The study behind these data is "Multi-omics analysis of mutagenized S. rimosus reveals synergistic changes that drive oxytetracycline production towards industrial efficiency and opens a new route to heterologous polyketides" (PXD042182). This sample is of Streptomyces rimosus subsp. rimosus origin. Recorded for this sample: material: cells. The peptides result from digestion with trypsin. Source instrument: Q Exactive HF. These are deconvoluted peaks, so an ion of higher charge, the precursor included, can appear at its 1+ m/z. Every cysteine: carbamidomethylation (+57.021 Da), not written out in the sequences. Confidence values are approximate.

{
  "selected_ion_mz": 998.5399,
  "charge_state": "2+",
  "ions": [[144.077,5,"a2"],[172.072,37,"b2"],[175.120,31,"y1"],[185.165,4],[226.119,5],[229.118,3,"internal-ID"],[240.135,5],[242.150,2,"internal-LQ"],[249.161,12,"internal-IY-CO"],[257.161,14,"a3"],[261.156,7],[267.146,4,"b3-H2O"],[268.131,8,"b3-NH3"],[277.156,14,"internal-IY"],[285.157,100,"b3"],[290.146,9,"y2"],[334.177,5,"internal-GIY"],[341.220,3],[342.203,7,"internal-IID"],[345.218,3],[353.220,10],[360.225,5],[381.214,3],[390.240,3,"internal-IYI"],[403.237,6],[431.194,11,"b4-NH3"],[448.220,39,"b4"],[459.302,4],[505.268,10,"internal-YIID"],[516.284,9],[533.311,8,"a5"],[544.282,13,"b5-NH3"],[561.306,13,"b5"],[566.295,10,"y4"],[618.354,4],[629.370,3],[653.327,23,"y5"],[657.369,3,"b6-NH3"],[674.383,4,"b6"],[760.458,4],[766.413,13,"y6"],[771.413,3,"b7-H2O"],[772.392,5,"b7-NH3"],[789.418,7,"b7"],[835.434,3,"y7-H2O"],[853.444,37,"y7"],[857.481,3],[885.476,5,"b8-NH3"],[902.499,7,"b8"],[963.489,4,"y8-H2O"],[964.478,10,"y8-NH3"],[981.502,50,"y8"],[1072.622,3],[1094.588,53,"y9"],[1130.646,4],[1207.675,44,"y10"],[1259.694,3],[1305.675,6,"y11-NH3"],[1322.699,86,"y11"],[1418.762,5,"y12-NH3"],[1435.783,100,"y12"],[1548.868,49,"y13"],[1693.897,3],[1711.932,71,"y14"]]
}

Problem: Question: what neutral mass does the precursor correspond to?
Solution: 1995.065 Da. Working: subtract the proton mass 1.00728 from the m/z, then multiply by 2.

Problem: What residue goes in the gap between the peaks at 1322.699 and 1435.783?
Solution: Observed 113.084, residue mass 113.084, matched to leucine or isoleucine (L/I).

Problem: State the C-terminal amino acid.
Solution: R = arginine.

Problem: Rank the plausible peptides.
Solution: NGIYIIDLLQSLSYIDR (99%)

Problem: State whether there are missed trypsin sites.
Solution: Count: 0.

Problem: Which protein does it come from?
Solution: Small ribosomal subunit protein uS2 (rpsB, A0ABY3Z2H7), residues 36 to 52.

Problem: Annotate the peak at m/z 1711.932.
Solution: m/z 1711.932 is due to y14, that is, the last 14 residues (YIIDLLQSLSYIDR), charge 1+.

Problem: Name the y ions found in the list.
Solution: y1, y2, y4, y5, y6, y7, y8, y9, y10, y11, y12, y13 and y14.